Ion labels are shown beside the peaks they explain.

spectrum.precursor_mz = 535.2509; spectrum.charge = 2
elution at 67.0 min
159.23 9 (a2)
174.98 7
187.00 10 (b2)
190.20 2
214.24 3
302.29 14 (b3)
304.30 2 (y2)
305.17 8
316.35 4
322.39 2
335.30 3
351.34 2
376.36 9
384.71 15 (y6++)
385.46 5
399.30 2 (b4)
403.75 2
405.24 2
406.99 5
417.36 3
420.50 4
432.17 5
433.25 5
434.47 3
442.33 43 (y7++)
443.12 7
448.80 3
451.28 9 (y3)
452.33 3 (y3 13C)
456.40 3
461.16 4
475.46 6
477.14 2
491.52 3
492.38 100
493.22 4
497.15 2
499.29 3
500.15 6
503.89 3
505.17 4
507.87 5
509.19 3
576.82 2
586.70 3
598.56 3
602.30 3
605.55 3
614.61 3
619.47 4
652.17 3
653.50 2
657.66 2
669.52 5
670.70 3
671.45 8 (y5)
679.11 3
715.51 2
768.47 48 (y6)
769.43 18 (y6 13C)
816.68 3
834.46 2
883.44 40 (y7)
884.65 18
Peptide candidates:
1. SVDPGYFER - 99%
Formula: C48H68N12O16 | Intensity explained: 43% | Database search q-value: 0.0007 | Precursor neutral mass: 1068.487 Da | Residues the ladder does not order: S1-V2, G5-Y6, E8-R9

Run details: The study's record names Triticum aestivum and [Pennisetum] glaucum subsp. monodii. The peptides result from digestion with trypsin. Data were collected with CID fragmentation on LTQ Orbitrap Elite. Expect fragment mass errors of up to 0.5 m/z.